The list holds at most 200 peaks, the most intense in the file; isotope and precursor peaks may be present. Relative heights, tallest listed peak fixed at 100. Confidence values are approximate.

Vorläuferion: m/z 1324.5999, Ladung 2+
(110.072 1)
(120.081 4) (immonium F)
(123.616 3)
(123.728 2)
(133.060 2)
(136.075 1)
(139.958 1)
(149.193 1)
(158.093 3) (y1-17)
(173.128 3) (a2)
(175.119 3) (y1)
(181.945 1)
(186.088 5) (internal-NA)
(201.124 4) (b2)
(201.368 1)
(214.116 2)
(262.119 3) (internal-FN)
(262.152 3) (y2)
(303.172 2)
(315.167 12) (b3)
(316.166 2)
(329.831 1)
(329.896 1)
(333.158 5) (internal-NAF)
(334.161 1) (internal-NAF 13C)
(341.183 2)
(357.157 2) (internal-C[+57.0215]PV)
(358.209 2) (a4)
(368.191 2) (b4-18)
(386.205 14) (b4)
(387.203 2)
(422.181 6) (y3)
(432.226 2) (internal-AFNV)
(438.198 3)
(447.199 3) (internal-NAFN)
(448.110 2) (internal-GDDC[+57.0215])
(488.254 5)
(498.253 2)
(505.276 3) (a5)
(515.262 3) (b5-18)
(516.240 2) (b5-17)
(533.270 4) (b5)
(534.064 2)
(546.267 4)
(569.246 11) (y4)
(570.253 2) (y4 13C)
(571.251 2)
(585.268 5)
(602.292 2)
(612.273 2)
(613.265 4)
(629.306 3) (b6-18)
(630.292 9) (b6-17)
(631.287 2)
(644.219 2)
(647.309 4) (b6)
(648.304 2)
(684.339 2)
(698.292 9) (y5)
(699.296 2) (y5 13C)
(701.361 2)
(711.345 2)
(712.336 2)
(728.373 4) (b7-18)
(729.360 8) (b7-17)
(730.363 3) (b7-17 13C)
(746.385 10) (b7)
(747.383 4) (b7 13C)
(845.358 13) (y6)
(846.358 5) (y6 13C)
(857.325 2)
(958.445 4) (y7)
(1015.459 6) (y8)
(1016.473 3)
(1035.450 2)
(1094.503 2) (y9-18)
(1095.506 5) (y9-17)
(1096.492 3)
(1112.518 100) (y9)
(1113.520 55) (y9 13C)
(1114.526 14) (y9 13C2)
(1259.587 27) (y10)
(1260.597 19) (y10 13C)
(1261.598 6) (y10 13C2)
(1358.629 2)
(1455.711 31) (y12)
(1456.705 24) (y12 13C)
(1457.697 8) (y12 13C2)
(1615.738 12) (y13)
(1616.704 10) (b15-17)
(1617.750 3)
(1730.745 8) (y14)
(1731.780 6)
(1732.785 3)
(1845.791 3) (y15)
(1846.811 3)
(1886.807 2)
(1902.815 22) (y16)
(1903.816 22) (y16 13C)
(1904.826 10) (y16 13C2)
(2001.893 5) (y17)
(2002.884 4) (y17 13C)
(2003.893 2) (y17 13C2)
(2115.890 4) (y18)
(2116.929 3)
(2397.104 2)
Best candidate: SLNAFNVGDDC[+57.0215]PVFPGLFEFC[+57.0215]SR
Estimated confidence: almost certain, 99%
Mods: carbamidomethylation on C11 and carbamidomethylation on C21; Formula: C118H170N30O36S2; Precursor error: +0.6 ppm; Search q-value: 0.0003; From protein: Histone deacetylase 3 (Hdac3, O88895); Taxon: Mus musculus

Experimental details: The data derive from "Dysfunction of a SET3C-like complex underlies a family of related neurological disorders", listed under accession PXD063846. The sample is from Mus musculus. The sample: strain: Flp-In T-REx 293; material: cells; genotype: TBLR1 knockout; treatment: bait: wild-type TBLR1-mCherry. The sample was digested using trypsin. Fragmentation technique: HCD.